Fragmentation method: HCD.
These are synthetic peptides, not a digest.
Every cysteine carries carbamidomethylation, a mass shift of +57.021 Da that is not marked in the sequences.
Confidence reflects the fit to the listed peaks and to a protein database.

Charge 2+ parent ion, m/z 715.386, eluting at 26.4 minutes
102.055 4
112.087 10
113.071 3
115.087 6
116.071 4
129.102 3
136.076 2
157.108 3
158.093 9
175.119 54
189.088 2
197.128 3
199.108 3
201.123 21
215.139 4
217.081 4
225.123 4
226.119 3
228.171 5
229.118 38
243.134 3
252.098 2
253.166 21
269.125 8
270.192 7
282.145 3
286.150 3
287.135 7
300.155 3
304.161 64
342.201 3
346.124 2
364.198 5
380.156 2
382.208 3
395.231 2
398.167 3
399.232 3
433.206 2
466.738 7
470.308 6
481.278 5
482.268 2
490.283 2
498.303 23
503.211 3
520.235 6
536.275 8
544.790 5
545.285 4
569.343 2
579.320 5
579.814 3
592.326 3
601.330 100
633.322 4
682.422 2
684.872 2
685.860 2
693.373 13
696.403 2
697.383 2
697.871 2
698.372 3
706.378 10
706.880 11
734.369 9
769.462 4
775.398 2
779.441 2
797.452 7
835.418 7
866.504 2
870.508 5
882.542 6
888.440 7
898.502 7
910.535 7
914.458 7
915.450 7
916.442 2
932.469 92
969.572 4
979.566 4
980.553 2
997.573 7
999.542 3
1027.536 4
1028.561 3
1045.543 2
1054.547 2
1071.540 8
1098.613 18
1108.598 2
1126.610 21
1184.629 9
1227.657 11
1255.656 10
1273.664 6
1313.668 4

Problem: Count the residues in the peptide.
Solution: 12 residues long.

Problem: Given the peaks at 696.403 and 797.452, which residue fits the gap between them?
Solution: Observed 101.049, residue mass 101.048, matched to threonine (T).

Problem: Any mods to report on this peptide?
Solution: None to report.

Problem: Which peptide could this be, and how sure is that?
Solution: VELRPTTLSEER, very strong, 99%

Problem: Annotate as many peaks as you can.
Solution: 102.055 Imm-E; 112.087 Imm-R-NH3; 157.108 y1-H2O; 158.093 y1-NH3; 175.119 y1; 189.088 internal-SE-CO; 197.128 internal-TL-H2O; 199.108 internal-PT; 201.123 a2; 215.139 internal-TL; 217.081 internal-SE; 225.123 internal-EL-H2O; 229.118 b2; 243.134 internal-EL; 270.192 internal-LR; 282.145 internal-PTT-H2O; 286.150 y2-H2O; 287.135 y2-NH3; 300.155 internal-PTT; 304.161 y2; 342.201 b3; 346.124 internal-SEE; 399.232 b7 2+; 433.206 y3; 466.738 y8 2+; 470.308 a4; 481.278 b4-NH3; 490.283 b9-H2O 2+; 498.303 b4; 503.211 y4-NH3; 520.235 y4; 536.275 y9-NH3 2+; 544.790 y9 2+; 592.326 y10-H2O 2+; 601.330 y10 2+; 633.322 y5; 696.403 b6; 706.378 p-H2O 2+; 706.880 p-NH3 2+; 734.369 y6; 769.462 a7; 779.441 b7-H2O; 797.452 b7; 835.418 y7; 882.542 a8; 910.535 b8; 914.458 y8-H2O; 915.450 y8-NH3; 932.469 y8; 969.572 a9; 979.566 b9-H2O; 997.573 b9; 1071.540 y9-NH3; 1098.613 a10; 1108.598 b10-H2O; 1126.610 b10; 1184.629 y10-NH3; 1227.657 a11; 1255.656 b11; 1313.668 y11-NH3